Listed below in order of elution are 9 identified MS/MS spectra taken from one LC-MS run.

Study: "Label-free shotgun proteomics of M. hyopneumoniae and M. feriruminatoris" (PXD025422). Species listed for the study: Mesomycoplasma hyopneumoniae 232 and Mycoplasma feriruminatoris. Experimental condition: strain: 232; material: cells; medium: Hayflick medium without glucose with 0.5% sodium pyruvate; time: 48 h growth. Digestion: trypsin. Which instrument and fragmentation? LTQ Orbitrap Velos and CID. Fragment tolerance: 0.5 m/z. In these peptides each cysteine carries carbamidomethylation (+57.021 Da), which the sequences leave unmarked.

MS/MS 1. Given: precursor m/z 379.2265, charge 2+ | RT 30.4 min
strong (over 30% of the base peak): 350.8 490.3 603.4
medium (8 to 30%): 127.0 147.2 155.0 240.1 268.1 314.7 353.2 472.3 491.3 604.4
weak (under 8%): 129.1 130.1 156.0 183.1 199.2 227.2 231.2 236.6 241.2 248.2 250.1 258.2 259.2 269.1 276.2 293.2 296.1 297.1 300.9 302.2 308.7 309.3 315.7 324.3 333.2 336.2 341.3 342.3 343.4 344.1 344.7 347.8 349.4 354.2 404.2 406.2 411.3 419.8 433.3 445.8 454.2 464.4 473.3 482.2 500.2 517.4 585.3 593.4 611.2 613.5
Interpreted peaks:
127.0 → a2
129.1 → y1-H2O
130.1 → y1-NH3
147.2 → y1
155.0 → b2
240.1 → a3
250.1 → b3-H2O
258.2 → y2-H2O
268.1 → b3
276.2 → y2
302.2 → y5++
350.8 → y6++
353.2 → a4
472.3 → y4-H2O
482.2 → b5
490.3 → y4
491.3 → y4 isotope
585.3 → y5-H2O
593.4 → b6-H2O
603.4 → y5
604.4 → y5 isotope
611.2 → b6
Sequence: GPILTEK
ID confidence: 0.98
Next best: n/a

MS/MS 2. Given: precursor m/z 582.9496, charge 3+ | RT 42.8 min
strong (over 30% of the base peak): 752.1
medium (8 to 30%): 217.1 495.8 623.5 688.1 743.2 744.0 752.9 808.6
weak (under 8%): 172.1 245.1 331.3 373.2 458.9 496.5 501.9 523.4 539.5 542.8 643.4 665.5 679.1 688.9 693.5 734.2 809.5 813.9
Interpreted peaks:
217.1 → a2
245.1 → b2
331.3 → y3
373.2 → b3
495.8 → y13-H2O+++
501.9 → y13+++
523.4 → y9++
539.5 → y14+++
623.5 → y11++
688.1 → y12++
743.2 → y13-H2O++ or y13-NH3++
752.1 → y13++
808.6 → y14++
Sequence: MIQEAEENREADALK
ID confidence: 0.99
Next best: n/a

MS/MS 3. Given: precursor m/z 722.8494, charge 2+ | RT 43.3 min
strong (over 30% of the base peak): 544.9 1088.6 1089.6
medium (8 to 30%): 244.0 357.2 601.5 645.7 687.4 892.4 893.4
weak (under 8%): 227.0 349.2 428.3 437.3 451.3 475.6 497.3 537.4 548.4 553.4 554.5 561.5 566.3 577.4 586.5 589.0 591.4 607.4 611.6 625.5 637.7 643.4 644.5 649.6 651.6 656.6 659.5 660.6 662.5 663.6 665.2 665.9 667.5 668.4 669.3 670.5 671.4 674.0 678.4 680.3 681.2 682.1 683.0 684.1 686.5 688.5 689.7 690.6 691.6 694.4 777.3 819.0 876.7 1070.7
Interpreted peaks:
227.0 → b2-NH3
244.0 → b2
349.2 → y3
357.2 → b3
437.3 → b4-NH3
544.9 → y11++
553.4 → b5
601.5 → y12++
668.4 → b6
777.3 → y8
892.4 → y9
893.4 → y9 isotope
1088.6 → y11
1089.6 → y11 isotope
Sequence: DQIPVDGSGNISDK
ID confidence: 0.90
Next best: n/a

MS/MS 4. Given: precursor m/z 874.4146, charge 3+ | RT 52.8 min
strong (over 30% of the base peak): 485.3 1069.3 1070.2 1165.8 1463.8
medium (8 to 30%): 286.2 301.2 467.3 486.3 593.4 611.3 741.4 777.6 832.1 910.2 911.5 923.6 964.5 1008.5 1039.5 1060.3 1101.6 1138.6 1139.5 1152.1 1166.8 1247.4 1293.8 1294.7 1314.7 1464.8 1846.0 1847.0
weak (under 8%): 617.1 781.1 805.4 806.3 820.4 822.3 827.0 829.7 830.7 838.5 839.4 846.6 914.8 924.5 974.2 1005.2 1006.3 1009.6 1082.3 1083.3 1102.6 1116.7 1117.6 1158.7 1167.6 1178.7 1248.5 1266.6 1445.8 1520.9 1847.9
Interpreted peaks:
301.2 → y3
467.3 → y5-H2O
485.3 → y5
486.3 → y5 isotope
777.6 → y23+++ or b7
822.3 → y16++
829.7 → b16++
832.1 → y24+++
964.5 → y9
1008.5 → a10
1060.3 → b20-H2O++
1069.3 → b20++
1101.6 → y10
1102.6 → y10 isotope
1152.1 → b22-H2O++
1165.8 → y23++
1247.4 → y24++
1520.9 → b15
Sequence: KYPASETTTGNSGIIHCGFDPSPGK
ID confidence: 0.90
Next best: n/a

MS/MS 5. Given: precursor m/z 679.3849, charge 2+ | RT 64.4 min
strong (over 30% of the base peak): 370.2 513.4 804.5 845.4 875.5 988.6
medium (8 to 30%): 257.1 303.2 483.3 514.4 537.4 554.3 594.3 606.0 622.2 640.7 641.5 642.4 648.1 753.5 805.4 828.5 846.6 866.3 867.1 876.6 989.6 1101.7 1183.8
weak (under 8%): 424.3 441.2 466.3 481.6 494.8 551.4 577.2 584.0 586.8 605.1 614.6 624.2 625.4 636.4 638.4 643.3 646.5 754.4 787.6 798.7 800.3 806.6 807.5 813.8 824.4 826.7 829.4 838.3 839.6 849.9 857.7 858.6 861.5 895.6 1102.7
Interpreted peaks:
257.1 → b3
370.2 → b4
466.3 → b5-NH3
483.3 → b5
494.8 → y8++
513.4 → y4
514.4 → y4 isotope
537.4 → b6-NH3
551.4 → y9++
554.3 → b6
804.5 → y6
805.4 → y6 isotope
828.5 → b8-NH3
829.4 → b8-NH3 isotope
845.4 → b8
846.6 → b8 isotope
875.5 → y7
876.6 → y7 isotope
988.6 → y8
989.6 → y8 isotope
1101.7 → y9
1102.7 → y9 isotope
1183.8 → b11
Sequence: NAAIIAQYPQIR
ID confidence: 0.98
Next best: n/a

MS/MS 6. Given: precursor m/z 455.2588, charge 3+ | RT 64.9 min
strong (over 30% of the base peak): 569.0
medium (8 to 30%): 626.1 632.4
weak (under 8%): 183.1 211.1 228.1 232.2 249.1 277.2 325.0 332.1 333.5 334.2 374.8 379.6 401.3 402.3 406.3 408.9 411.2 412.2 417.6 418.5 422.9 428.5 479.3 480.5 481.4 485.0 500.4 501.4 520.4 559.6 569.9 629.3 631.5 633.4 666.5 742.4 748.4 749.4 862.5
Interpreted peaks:
228.1 → b2
379.6 → y10+++
428.5 → y7++
500.4 → y4
569.0 → y10++
626.1 → y11++
Sequence: INPALIIEESHK
ID confidence: 0.99
Next best: n/a

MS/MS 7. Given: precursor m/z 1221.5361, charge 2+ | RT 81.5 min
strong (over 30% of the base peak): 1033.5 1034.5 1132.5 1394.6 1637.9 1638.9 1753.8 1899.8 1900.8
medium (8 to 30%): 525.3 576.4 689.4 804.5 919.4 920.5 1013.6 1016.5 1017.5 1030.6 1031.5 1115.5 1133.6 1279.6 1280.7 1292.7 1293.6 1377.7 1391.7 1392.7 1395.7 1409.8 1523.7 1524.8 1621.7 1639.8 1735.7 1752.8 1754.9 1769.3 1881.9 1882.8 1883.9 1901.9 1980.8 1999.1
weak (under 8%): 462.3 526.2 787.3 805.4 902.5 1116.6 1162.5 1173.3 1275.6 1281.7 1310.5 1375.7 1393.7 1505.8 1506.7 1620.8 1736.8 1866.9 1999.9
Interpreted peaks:
462.3 → y4
525.3 → b5-H2O
576.4 → y5
689.4 → y6
804.5 → y7
805.4 → b7
919.4 → y8 or b8
1016.5 → y9-NH3
1017.5 → y9-NH3 isotope
1030.6 → b9-H2O
1033.5 → y9
1034.5 → y9 isotope
1115.5 → y10-NH3
1132.5 → y10
1133.6 → y10 isotope
1279.6 → y11
1280.7 → y11 isotope
1292.7 → b11-H2O
1293.6 → b11-NH3
1310.5 → b11
1377.7 → y12-NH3
1391.7 → b12-H2O
1392.7 → b12-NH3
1393.7 → b12-NH3 isotope
1394.6 → y12
1395.7 → y12 isotope
1409.8 → b12
1523.7 → y13 or b13
1637.9 → y14
1638.9 → b14
1639.8 → b14 isotope
1735.7 → b15-H2O or y15-NH3
1752.8 → y15
1753.8 → b15
1754.9 → b15 isotope
1866.9 → b16
1881.9 → y16-H2O
1882.8 → y16-NH3
1883.9 → y16-NH3 isotope
1899.8 → y16
1900.8 → y16 isotope
1980.8 → b17
1999.1 → y17
1999.9 → y17 isotope
Sequence: ENSLVFDNEDFVNDDLNNSNK
ID confidence: 0.99
Next best: n/a

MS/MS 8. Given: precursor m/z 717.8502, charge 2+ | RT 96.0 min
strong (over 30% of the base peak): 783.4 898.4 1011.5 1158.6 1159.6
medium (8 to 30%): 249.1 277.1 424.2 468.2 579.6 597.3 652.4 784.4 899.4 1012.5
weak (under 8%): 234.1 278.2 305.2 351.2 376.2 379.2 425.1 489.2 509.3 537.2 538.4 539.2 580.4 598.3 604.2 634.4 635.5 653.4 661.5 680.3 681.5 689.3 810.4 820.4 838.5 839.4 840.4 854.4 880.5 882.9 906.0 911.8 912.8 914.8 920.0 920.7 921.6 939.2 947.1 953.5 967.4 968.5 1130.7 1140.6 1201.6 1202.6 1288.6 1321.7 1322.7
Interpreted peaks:
234.1 → y2
249.1 → a2
277.1 → b2
305.2 → y3
424.2 → b3
425.1 → b3 isotope
468.2 → y4
509.3 → a4
537.2 → b4
538.4 → b4 isotope
579.6 → y9++
597.3 → y5
598.3 → y5 isotope
634.4 → b5-H2O
652.4 → b5
653.4 → b5 isotope
783.4 → y6
784.4 → y6 isotope
810.4 → a6
820.4 → b6-H2O
838.5 → b6
839.4 → b6 isotope
880.5 → y7-H2O
898.4 → y7
899.4 → y7 isotope
967.4 → b7
968.5 → b7 isotope
1011.5 → y8
1012.5 → y8 isotope
1130.7 → b8
1140.6 → y9-H2O
1158.6 → y9
1159.6 → y9 isotope
1201.6 → b9
1202.6 → b9 isotope
1288.6 → b10
1321.7 → y10
1322.7 → y10 isotope
Sequence: IYFLDWEYASK
ID confidence: 0.99
Next best: n/a

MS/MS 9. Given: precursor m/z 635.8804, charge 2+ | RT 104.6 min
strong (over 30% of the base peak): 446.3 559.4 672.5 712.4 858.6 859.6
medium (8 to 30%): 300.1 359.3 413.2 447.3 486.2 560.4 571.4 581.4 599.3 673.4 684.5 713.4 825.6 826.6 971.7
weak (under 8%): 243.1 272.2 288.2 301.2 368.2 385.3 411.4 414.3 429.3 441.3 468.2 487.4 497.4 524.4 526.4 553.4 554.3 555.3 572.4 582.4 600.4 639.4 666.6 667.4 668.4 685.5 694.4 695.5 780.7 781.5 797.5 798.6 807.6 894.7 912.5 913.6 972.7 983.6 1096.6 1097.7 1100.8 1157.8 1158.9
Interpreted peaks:
272.2 → a3
288.2 → y2
300.1 → b3
359.3 → y3
385.3 → a4
413.2 → b4
414.3 → b4 isotope
429.3 → y4-NH3
446.3 → y4
447.3 → y4 isotope
486.2 → y8++
559.4 → y5
560.4 → y5 isotope
571.4 → a5
581.4 → b5-H2O
582.4 → b5-H2O isotope
599.3 → b5
600.4 → b5 isotope
672.5 → y6
673.4 → y6 isotope
684.5 → a6
694.4 → b6-H2O
695.5 → b6-H2O isotope
712.4 → b6
713.4 → b6 isotope
797.5 → a7
807.6 → b7-H2O
825.6 → b7
826.6 → b7 isotope
858.6 → y7
859.6 → y7 isotope
912.5 → b8
913.6 → b8 isotope
971.7 → y8
972.7 → y8 isotope
983.6 → b9
1096.6 → b10
1157.8 → y10
1158.9 → y10 isotope
Sequence: IGELWLISAIR
ID confidence: 0.99
Next best: n/a